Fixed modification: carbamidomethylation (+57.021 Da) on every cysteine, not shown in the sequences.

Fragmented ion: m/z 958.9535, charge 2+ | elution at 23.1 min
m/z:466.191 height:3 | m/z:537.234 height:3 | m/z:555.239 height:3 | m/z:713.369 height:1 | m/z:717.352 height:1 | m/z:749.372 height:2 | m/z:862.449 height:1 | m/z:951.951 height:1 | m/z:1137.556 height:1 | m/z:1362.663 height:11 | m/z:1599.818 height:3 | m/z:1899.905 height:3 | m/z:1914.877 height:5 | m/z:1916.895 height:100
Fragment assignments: 749.372 (y7), 862.449 (y8 +L), 1137.556 (y11 +SGM), 1362.663 (y13 +PQ), 717.352 (y14²⁺ +A), 555.239 (b5), 466.191 (b4-H2O), 537.234 (b5-H2O), 1916.895 (prec)
First choice: EPQEAPQSGMLSSDELAK
Conf.: fairly high, 90%
Mods: none
Theoretical neutral mass: 1915.8833 Da
Precursor mass error: +4.8 ppm
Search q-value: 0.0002
Specificity: one end was not made by the enzyme

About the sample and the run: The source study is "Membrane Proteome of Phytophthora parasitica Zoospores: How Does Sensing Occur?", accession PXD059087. The sample under study is from Phytophthora nicotianae. Sample details: material: zoospore flagella membrane fraction; time: zoospore stage; medium: V8 liquid medium, then 2% water agar for 7 days, zoospores released in water; extract: membrane-enriched (Mem-PER), SDS-PAGE gel band in-gel tryptic digest. The protein sample was treated with trypsin for digestion. Run on timsTOF Pro.